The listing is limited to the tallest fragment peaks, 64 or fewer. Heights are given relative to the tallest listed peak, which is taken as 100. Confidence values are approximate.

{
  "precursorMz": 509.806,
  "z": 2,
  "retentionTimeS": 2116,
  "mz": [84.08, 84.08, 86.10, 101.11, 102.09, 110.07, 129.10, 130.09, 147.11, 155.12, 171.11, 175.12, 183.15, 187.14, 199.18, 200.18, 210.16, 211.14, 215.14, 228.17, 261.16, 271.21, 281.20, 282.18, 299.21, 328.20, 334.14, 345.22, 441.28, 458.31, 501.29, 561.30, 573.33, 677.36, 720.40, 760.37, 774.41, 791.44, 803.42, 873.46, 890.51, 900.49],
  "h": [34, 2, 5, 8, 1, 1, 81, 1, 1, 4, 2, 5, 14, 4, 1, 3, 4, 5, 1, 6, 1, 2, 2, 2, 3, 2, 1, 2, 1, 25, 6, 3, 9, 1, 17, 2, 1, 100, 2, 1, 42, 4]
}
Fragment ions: 175.12: y1, 345.22: y3, 458.31: y4, 573.33: y5, 720.40: y6, 791.44: y7, 890.51: y8, 228.17: b2, 299.21: b3, 561.30: b5, 328.20: y3-NH3, 441.28: y4-NH3, 774.41: y7-NH3, 210.16: b2-H2O, 211.14: b2-NH3, 281.20: b3-H2O, 282.18: b3-NH3, 101.11: a1, 200.18: a2, 271.21: a3, 501.29: p-NH3++, 171.11: VA internal, 334.14: AFD internal, 84.08: immonium K-NH3, 86.10: immonium L/I
Putative peptide: KVAFDLGLR, probability 99%
Modified residues: none | Formula: C47H79N13O12 | Calculated mass: 1017.5971 Da | Intensity explained: 70% | From protein: Small ribosomal subunit protein uS11 (rpsK, A0A0H5B610) | Protein positions: 72-80 | Protein's organism: Prevotella intermedia | Specificity: one end was not made by the enzyme | Order taken from the database: G7-L8

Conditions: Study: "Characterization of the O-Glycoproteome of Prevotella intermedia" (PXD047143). Origin (species): Prevotella intermedia ATCC 25611 = DSM 20706. Sample conditions: strain: ATCC 25611. Cleaved with trypsin. Data acquired on Orbitrap Fusion Lumos.